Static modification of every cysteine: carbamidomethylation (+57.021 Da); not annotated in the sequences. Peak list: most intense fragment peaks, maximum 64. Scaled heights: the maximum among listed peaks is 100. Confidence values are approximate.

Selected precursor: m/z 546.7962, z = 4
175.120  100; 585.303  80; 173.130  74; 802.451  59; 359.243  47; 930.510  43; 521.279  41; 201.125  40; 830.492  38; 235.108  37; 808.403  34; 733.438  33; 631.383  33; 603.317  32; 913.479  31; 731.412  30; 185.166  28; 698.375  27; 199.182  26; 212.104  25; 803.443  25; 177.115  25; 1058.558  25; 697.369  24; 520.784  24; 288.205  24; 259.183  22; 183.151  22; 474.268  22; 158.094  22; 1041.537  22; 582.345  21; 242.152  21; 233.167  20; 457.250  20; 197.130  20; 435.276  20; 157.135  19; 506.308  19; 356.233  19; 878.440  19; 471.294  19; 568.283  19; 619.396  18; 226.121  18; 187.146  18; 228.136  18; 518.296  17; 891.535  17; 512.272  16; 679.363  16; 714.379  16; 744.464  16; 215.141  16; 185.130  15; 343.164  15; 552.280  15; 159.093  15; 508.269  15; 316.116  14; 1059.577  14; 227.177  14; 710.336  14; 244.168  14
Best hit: NKLNDLEDALQQAKEDLAR, secure
PTMs: none | Elemental formula: C91H154N28O34 | Monoisotopic mass: 2183.1182 Da | Mass error: +17.1 ppm | Bond coverage: 11 of 18 | Taxon: Homo sapiens | Order not fixed by the main ion series: N1-L3, N4-D5, L6-E7, D8-L10, L17-A18
Explained peaks:
175.120  100 [y1]; 585.303  80 [b5]; 173.130  74 [?]; 802.451  59 [y7]; 359.243  47 [y3]; 930.510  43 [y8]; 521.279  41 [y9-NH3++]; 201.125  40 [?]; 830.492  38 [?]; 235.108  37 [?]; 808.403  34 [?]; 733.438  33 [?]; 631.383  33 [?]; 603.317  32 [y5]; 913.479  31 [y8-NH3]; 731.412  30 [y6]; 185.166  28 [?]; 698.375  27 [?]; 199.182  26 [?]; 212.104  25 [?]; 803.443  25 [?]; 177.115  25 [?]; 1058.558  25 [y9]; 697.369  24 [?]; 520.784  24 [y9-H2O++]; 288.205  24 [?]; 259.183  22 [?]; 183.151  22 [?]; 474.268  22 [y4]; 158.094  22 [y1-NH3]; 1041.537  22 [y9-NH3]; 582.345  21 [?]; 242.152  21 [internal LQ]; 233.167  20 [?]; 457.250  20 [y4-NH3]; 197.130  20 [?]; 435.276  20 [?]; 157.135  19 [internal AL-CO]; 506.308  19 [?]; 356.233  19 [b3]; 878.440  19 [?]; 471.294  19 [?]; 568.283  19 [b5-NH3]; 619.396  18 [?]; 226.121  18 [b2-NH3]; 187.146  18 [?]; 228.136  18 [internal LN]; 518.296  17 [?]; 891.535  17 [?]; 512.272  16 [?]; 679.363  16 [y12++]; 714.379  16 [y6-NH3]; 744.464  16 [?]; 215.141  16 [?]; 185.130  15 [internal AL]; 343.164  15 [internal LND]; 552.280  15 [?]; 159.093  15 [?]; 508.269  15 [?]; 316.116  14 [internal EDA]; 1059.577  14 [?]; 227.177  14 [?]; 710.336  14 [?]; 244.168  14 [?]
Another precursor seems to contribute: DFPNLAFIR (2+, m/z 546.80): 288.205 (y2), 435.276 (y3), 619.396 (y5), 733.438 (y6), 830.492 (y7)

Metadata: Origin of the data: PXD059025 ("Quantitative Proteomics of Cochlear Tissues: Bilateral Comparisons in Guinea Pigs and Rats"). The study covers Rattus norvegicus and Cavia porcellus. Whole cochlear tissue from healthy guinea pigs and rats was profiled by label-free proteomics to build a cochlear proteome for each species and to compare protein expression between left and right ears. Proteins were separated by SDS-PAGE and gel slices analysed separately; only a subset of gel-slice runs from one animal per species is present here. The sample: run type: fraction series; material: cochlea (whole tissue); health: healthy; extract: SDS-PAGE in-gel trypsin digest; fraction: gel slice 2. Proteins were cut into peptides with trypsin. For these measurements the instrument was Q Exactive and fragmentation was done by HCD.